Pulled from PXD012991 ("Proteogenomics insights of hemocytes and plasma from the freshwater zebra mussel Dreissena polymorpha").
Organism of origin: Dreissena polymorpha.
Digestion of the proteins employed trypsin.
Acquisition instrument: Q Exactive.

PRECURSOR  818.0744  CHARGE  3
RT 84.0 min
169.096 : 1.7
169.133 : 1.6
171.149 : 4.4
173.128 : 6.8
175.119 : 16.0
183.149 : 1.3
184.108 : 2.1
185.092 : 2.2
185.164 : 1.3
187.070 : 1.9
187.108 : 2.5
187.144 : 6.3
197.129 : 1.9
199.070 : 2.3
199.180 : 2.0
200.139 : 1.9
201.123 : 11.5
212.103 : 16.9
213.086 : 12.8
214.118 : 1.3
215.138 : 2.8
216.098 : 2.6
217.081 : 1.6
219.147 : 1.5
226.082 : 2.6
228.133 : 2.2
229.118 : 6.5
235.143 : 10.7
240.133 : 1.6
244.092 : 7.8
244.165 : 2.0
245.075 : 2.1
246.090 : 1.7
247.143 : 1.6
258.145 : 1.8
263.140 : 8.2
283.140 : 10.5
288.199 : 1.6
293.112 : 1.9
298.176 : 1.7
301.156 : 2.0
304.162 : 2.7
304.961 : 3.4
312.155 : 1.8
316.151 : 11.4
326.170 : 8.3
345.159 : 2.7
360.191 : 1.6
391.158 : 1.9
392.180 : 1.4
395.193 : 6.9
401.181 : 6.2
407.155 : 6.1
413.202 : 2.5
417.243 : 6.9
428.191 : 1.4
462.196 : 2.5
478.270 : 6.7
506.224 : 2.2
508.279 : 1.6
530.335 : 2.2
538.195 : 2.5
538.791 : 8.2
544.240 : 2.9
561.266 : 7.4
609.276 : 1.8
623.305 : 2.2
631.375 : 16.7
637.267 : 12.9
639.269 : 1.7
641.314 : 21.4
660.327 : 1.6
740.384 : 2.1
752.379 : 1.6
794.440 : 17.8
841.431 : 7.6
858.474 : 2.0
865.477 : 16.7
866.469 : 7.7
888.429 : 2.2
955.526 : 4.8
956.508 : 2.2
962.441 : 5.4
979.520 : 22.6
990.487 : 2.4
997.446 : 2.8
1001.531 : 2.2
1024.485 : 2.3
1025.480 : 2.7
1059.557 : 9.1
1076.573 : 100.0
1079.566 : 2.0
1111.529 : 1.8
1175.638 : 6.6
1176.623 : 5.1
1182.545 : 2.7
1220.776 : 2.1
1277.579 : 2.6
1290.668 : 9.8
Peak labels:
1076.573: y9
979.520: y8
641.314: int. PDISLD
794.440: y6
212.103: int. PN
631.375: y5
865.477: y7
175.119: y1
637.267: b5
213.086: int. PD
201.123: int. IS
316.151: int. DIS
235.143: a2
283.140: int. PNA
1290.668: y11
1059.557: y9-NH3
326.170: int. PDI
538.791: y9++
263.140: b2
244.092: int. EN
417.243: y3
173.128: int. IS-CO
1175.638: y10
229.118: int. DI
187.144: int. TL-CO
407.155: int. YEN
962.441: b8
215.138: int. TL
304.162: y2
226.082: int. EN-H2O
1277.579: b11
216.098: int. EN-CO
538.195: int. YENM
413.202: int. PDIS
530.335: y4
185.092: int. PD-CO
506.224: b4
184.108: int. PN-CO
293.112: int. YE
197.129: int. VP
312.155: int. DVP
246.090: int. NM
169.133: int. VP-CO
392.180: b3
Candidates:
1. VYENMPDISLDVPNAYTLLER (0.99)
Modified residues: none
Chemical formula: C109H170N26O36S
Calculated mass: 2451.1992 Da
Bond coverage: 16 of 20
Taxon: Dreissena polymorpha
Measured neutral mass: 2451.201 Da